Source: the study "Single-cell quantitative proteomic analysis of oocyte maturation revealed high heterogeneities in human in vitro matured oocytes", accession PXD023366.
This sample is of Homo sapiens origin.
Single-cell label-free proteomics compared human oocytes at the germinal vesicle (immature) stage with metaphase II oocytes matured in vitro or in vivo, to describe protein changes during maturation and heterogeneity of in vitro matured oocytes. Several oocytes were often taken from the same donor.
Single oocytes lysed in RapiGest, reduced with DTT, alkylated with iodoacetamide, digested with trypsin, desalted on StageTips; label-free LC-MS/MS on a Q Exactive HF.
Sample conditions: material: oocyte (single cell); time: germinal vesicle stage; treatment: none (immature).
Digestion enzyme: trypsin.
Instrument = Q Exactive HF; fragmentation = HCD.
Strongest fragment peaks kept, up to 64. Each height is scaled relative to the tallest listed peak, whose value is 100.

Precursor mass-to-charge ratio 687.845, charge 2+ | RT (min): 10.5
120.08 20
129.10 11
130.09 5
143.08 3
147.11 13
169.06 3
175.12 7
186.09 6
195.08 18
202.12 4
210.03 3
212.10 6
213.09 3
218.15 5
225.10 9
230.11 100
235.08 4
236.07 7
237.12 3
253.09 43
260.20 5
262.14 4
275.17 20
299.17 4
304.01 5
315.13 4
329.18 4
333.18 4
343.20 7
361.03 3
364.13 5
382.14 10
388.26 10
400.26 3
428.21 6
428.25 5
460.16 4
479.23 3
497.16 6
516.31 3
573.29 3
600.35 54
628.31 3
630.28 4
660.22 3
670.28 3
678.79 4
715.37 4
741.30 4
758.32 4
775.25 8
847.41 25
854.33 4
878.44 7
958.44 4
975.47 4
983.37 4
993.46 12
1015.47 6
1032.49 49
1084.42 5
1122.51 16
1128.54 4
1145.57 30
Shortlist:
  TQIGQC(+57.02)GNQIGAK, 99%
Formula: C55H95N19O20S; Share of listed intensity explained: 50%; Bonds covered: 9 of 12; Source protein: Tubulin beta-8 chain (TUBB8, Q3ZCM7); Protein positions: 7-19; Organism: Homo sapiens; Observed mass: 1373.675 Da; Peptide ends: one end was not made by the enzyme; Order not fixed by the main ion series: T1-Q2, C6-N8
Matched peaks: {"y1+": 147.11, "y2+": 218.15, "y3+": 275.17, "y4+": 388.26, "y5+": 516.31, "y8+": 847.41, "y9+": 975.47, "y10+": 1032.49, "y11+": 1145.57, "y11++": 573.29, "b2+": 230.11, "b3+": 343.20, "y1-H2O+": 129.10, "y1-NH3+": 130.09, "y9-NH3+": 958.44, "y10-NH3+": 1015.47, "y11-NH3+": 1128.54, "b2-H2O+": 212.10, "b2-NH3+": 213.09, "a2+": 202.12, "internal GQ": 186.09, "internal QIG": 299.17, "internal QC(+57.02)GN": 460.16}